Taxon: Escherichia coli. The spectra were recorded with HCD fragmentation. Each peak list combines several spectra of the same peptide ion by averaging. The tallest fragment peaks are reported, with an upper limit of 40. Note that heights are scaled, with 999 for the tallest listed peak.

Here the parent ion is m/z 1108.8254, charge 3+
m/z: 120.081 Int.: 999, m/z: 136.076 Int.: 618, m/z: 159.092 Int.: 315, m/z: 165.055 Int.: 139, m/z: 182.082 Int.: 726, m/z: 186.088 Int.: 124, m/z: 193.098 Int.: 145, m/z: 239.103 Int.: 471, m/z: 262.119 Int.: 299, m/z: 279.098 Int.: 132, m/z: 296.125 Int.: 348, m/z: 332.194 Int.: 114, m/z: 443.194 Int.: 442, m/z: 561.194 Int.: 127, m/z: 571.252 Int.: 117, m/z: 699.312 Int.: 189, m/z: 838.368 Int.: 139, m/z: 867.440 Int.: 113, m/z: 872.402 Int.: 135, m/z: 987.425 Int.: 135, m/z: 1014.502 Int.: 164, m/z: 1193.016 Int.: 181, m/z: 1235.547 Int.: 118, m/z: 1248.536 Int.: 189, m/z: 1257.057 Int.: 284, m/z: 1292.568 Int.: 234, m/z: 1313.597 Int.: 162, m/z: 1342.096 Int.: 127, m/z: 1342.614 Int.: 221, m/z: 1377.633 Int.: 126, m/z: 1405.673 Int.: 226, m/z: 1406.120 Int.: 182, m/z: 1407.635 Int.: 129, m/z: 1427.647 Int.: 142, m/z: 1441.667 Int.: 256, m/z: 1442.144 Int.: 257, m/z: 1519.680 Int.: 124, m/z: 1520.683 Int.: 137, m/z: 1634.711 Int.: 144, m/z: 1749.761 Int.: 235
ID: LGWSQYHDTGFIN(+0.98)NN(+0.98)GPTHENQLGAGAFGGY (prob. 40%); alternatively LGWSQYHDTGFINN(+0.98)N(+0.98)GPTHENQLGAGAFGGY (prob. 25%); alternatively LGWSQYHDTGFIN(+0.98)NNGPTHEN(+0.98)QLGAGAFGGY (prob. 15%); alternatively LGWSQYHDTGFINNN(+0.98)GPTHEN(+0.98)QLGAGAFGGY (prob. 10%)
The doubt is over which residue is modified.
From protein: Outer membrane protein A (ompA, P0A910) | Protein positions: 34-64 | Organism: Escherichia coli
Explained peaks (top candidate):
m/z: 120.081 Int.: 999 immonium F, m/z: 136.076 Int.: 618 immonium Y, m/z: 159.092 Int.: 315 immonium W, m/z: 165.055 Int.: 139 unknown, m/z: 182.082 Int.: 726 y1, m/z: 186.088 Int.: 124 GAG internal, m/z: 193.098 Int.: 145 unknown, m/z: 239.103 Int.: 471 y2, m/z: 262.119 Int.: 299 FGG internal, m/z: 279.098 Int.: 132 unknown, m/z: 296.125 Int.: 348 y3, m/z: 332.194 Int.: 114 unknown, m/z: 443.194 Int.: 442 y4, m/z: 561.194 Int.: 127 unknown, m/z: 571.252 Int.: 117 y6, m/z: 699.312 Int.: 189 y8, m/z: 838.368 Int.: 139 unknown, m/z: 867.440 Int.: 113 unknown, m/z: 872.402 Int.: 135 b7, m/z: 987.425 Int.: 135 b8, m/z: 1014.502 Int.: 164 unknown, m/z: 1193.016 Int.: 181 b21^2+, m/z: 1235.547 Int.: 118 unknown, m/z: 1248.536 Int.: 189 b22-NH3^2+, m/z: 1257.057 Int.: 284 b22^2+, m/z: 1292.568 Int.: 234 b11, m/z: 1313.597 Int.: 162 b23^2+, m/z: 1342.096 Int.: 127 b24^2+, m/z: 1342.614 Int.: 221 b24^2+ iso1, m/z: 1377.633 Int.: 126 b25^2+, m/z: 1405.673 Int.: 226 b12, m/z: 1406.120 Int.: 182 b26^2+, m/z: 1407.635 Int.: 129 unknown, m/z: 1427.647 Int.: 142 unknown, m/z: 1441.667 Int.: 256 b27^2+, m/z: 1442.144 Int.: 257 unknown, m/z: 1519.680 Int.: 124 unknown, m/z: 1520.683 Int.: 137 b13, m/z: 1634.711 Int.: 144 b14, m/z: 1749.761 Int.: 235 b15